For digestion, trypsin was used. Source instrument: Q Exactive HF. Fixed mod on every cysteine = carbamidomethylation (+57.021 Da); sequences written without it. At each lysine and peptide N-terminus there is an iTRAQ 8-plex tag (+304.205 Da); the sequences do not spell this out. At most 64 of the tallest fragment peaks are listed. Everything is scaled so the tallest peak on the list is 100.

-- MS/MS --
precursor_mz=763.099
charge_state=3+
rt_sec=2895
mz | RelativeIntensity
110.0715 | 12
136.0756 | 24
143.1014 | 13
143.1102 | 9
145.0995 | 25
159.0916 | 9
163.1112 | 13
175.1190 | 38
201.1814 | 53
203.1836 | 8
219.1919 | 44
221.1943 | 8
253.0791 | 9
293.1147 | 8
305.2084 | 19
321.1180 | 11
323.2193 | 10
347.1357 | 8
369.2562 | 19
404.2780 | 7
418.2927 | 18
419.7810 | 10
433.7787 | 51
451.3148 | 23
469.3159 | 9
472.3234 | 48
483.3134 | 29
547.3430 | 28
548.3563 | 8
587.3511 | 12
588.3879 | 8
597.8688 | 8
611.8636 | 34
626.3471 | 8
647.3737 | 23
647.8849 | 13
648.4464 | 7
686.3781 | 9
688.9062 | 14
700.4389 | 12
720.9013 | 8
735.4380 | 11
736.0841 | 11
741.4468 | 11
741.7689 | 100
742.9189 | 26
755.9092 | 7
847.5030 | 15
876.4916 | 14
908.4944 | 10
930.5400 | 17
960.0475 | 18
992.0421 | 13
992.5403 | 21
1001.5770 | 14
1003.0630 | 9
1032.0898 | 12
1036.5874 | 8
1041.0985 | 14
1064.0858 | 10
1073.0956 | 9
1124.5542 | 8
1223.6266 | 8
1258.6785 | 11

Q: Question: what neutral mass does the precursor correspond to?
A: Neutral mass: 2286.275 Da; formula: (m/z − 1.00728) × 3.

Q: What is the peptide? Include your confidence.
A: KEVQEAM[Oxidation]FIDLALR
Probability correct: 99%
Also possible: -

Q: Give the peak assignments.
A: 175.1190 y1, 472.3234 y4, 587.3511 y5, 700.4389 y6, 847.5030 y7, 369.2562 b1++, 433.7787 b2++, 483.3134 b3++, 547.3430 b4++, 611.8636 b5++, 647.3737 b6++, 720.9013 b7++, 908.4944 b10++, 930.5400 y8-CH4SO, 1001.5770 y9-CH4SO, 1258.6785 y11-CH4SO, 992.0421 b12-NH3++, 741.7689 p-CH4SO+++, 992.5403 b12-NH3++ 13C

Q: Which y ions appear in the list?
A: y1, y4, y5, y6 and y7.

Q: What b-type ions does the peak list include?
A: b1, b2, b3, b4, b5, b6, b7 and b10.

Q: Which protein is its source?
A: Protein containing Polysaccharide lyase family 8, central (C7M84_023749, A0A3R7QLT7), residues 196 to 209 (shared; other genes: 1).

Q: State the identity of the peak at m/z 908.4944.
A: The signal at m/z 908.4944 corresponds to b10++, namely the first 10 residues (KEVQEAMFID), charge 2+.